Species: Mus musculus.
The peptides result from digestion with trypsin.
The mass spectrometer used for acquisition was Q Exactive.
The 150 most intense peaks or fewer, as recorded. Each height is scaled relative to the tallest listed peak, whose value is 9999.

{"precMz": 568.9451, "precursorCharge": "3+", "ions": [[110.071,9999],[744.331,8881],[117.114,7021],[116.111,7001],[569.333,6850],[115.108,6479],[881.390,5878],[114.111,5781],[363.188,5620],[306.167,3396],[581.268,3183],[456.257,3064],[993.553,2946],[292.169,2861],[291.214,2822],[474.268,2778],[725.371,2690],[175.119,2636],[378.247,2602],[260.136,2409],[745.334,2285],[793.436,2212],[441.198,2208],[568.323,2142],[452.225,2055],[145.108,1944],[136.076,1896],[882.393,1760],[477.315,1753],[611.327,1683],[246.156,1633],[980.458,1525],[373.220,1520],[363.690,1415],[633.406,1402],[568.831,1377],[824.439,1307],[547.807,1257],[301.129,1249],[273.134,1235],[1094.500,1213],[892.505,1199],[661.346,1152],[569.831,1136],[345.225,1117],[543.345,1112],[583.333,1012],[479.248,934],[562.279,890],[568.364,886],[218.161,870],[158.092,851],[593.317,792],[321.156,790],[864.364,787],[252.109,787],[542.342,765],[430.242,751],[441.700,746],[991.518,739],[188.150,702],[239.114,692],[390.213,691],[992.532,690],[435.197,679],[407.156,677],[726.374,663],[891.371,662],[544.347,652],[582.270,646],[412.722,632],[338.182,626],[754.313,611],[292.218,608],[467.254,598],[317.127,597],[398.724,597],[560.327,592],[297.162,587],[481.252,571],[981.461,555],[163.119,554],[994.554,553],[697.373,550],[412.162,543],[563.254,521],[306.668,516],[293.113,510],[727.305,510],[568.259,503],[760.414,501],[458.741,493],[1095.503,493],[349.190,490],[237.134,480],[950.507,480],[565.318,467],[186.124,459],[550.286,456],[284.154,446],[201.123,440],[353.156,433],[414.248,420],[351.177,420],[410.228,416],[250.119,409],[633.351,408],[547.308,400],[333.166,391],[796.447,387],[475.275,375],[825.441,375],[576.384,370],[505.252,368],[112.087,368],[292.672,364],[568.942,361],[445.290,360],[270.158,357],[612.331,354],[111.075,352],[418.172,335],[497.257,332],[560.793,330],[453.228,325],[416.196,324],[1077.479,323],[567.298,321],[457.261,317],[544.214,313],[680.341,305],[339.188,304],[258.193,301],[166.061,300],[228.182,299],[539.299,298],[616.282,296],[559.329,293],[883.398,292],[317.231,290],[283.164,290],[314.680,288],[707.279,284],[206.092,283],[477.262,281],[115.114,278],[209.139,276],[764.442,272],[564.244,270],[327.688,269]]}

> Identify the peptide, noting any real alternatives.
{"(+144.10)-DITHNVHYENYR": "99%"}

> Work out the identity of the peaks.
110.071 H immonium; 744.331 y5; 117.114 reporter; 116.111 reporter; 115.108 reporter; 881.390 y6; 114.111 reporter; 363.188 b5++; 306.167 b4++; 581.268 y4; 456.257 b3-H2O; 474.268 b3; 725.371 b5; 175.119 y1; 260.136 b1; 745.334 y5 13C; 441.198 y6++; 452.225 y3; 145.108 tag ion; 136.076 Y immonium; 882.393 y6 13C; 611.327 b4; 980.458 y7; 373.220 b2; 363.690 b5++ 13C; 824.439 b6; 301.129 int(HY); 273.134 int(HY-CO); 1094.500 y8; 345.225 a2; 583.333 a4; 158.092 y1-NH3; 593.317 b4-H2O; 321.156 y2-NH3; 864.364 y6-NH3; 252.109 int(HN); 441.700 y6++ 13C; 239.114 int(TH); 435.197 y3-NH3; 407.156 int(YEN); 726.374 b5 13C; 582.270 y4 13C; 412.722 b6++; 338.182 y2; 297.162 b4-H2O++; 481.252 b7++; 981.461 y7 13C; 697.373 a5; 563.254 y4-H2O; 306.668 b4++ 13C; 293.113 int(YE); 727.305 y5-NH3; 1095.503 y8 13C; 237.134 int(VH); 353.156 int(THN); 351.177 int(HNV); 796.447 a6; 475.275 b3 13C; 825.441 b6 13C; 112.087 R-NH3 immonium; 568.942 parent+++; 612.331 b4 13C; 111.075 H immonium 13C; 453.228 y3 13C; 1077.479 y8-NH3; 457.261 b3-H2O 13C; 544.214 int(HYEN); 339.188 y2 13C; 616.282 y9++; 883.398 y6 13C2; 115.114 reporter; 209.139 int(VH-CO); 564.244 y4-NH3

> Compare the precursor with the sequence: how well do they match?
The calculated m/z is 568.9452, so the error is -0.2 ppm.